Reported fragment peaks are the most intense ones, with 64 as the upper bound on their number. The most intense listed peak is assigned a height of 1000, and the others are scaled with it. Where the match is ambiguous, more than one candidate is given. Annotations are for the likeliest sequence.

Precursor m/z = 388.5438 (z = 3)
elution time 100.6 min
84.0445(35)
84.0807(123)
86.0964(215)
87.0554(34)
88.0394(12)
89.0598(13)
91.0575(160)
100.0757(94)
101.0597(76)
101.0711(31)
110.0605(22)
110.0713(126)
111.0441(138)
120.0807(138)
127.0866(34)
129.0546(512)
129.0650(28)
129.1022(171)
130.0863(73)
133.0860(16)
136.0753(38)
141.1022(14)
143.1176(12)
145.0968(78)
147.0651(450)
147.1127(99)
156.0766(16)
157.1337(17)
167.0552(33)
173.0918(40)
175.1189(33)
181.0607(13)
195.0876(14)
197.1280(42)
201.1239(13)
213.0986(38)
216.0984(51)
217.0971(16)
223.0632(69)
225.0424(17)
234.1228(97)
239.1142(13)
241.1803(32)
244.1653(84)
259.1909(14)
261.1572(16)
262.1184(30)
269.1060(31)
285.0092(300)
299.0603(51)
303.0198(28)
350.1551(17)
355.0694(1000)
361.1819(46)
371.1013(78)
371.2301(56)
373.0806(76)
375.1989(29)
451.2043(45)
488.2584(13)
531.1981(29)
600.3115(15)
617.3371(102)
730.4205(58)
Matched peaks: 147.1127 is y1, 261.1572 is y2, 375.1989 is y3, 617.3371 is y5, 730.4205 is y6, 173.0918 is b2, 129.1022 is y1-H2O, 130.0863 is y1-NH3, 600.3115 is y5-NH3, 145.0968 is a2, 84.0807 is imm(K-NH3), 86.0964 is imm(L/I), 87.0554 is imm(N), 120.0807 is imm(F)
Likeliest peptide: ATNFLGK[Carbamidomethyl]NNK - likely, 75%; or none of these - unlikely, 25%

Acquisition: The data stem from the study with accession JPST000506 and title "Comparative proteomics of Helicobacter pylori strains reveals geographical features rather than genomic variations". The sample: organism: Helicobacter pylori. The digesting enzyme was trypsin.